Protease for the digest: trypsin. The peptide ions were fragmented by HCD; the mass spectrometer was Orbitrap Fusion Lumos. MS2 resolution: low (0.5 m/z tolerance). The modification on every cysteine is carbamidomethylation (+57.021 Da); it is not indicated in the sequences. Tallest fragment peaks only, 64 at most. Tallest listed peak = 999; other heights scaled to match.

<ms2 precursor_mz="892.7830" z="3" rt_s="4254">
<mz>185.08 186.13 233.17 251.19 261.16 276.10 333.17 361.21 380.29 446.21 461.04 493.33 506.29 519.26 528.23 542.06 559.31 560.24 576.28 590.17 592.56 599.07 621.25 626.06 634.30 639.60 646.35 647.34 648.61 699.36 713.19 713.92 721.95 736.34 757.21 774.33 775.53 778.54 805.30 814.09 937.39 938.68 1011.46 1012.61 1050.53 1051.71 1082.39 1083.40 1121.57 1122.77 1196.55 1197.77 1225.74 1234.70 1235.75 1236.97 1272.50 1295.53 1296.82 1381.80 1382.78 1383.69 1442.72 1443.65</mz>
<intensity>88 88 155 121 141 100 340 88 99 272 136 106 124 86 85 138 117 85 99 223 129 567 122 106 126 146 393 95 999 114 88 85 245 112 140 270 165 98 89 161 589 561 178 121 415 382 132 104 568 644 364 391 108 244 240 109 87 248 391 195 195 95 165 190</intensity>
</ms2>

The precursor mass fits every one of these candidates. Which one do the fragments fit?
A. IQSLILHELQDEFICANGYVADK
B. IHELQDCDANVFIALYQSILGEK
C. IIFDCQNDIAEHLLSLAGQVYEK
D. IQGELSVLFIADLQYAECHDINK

B

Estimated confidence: high, 99%
Fragment matches: b11++ at 648.61, y8+ at 937.39, y10+ at 1121.57, b10++ at 599.07, y9+ at 1050.53, y6+ at 646.35, b10+ at 1196.55, y3+ at 333.17, y4+ at 446.21, y7+ at 774.33, b11+ at 1295.53, b12++ at 721.95, y11+ at 1234.70, y12+ at 1381.80, y12+ isotope at 1382.78, b8+ at 1011.46, b12+ at 1442.72, b14++ at 814.09, b2-H2O+ at 233.17, b9+ at 1082.39, b8++ at 506.29, b5+ at 621.25, b8+ isotope at 1012.61, b2+ at 251.19, y5+ at 559.31, b6+ at 736.34, b4+ at 493.33, b9+ isotope at 1083.40, y2+ at 276.10, b3+ at 380.29, b13++ at 778.54, y6+ isotope at 647.34